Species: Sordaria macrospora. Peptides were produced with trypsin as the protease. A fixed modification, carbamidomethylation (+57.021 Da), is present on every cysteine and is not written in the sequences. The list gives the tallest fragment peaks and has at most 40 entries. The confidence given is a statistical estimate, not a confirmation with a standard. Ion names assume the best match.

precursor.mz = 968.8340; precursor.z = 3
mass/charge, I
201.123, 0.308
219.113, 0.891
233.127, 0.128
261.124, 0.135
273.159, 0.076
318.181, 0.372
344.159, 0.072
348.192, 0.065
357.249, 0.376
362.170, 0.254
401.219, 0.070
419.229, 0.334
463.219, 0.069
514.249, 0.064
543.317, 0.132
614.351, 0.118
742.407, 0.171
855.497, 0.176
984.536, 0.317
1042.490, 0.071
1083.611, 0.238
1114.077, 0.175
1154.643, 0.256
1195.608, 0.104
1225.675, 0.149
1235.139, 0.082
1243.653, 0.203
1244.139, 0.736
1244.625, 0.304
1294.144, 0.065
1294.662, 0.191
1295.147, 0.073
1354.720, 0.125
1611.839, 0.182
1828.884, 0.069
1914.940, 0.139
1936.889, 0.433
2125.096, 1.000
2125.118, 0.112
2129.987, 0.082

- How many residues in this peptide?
  The peptide has 27 residues.

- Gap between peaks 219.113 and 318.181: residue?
  The separation is 99.068, consistent with valine (V) at residue mass 99.068.

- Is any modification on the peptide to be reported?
  Modifications to report: none.

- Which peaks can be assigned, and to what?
  201.123 = int(VT), 219.113 = b2+, 233.127 = int(PY-CO), 261.124 = int(PY), 318.181 = b3+, 344.159 = int(TPY-H2O), 348.192 = int(FVT), 357.249 = y3+, 362.170 = int(TPY), 401.219 = b4-H2O+, 419.229 = b4+, 463.219 = int(TPYT), 514.249 = int(PLSTD), 543.317 = y5+, 614.351 = y6+, 742.407 = y7+, 855.497 = y8+, 984.536 = y9+, 1083.611 = y10+, 1154.643 = y11+, 1225.675 = y12+, 1294.144 = y24++, 1354.720 = y13+, 1611.839 = y15+, 1914.940 = y18+, 2125.096 = y20+

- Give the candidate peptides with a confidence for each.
  AFVTPYTPLSTDEKEAAVEIQAGEPIK
Certainty: 99%

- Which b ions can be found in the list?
  b2, b3 and b4.

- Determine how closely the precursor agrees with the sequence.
  Calculated m/z: 968.8341; error: -0.1 ppm.

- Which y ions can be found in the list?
  y3, y5, y6, y7, y8, y9, y10, y11, y12, y13, y15, y18, y20 and y24.

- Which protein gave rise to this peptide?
  Curved DNA-binding protein (SMACR_01860, A0A8S8ZYR5), residues 85 to 111.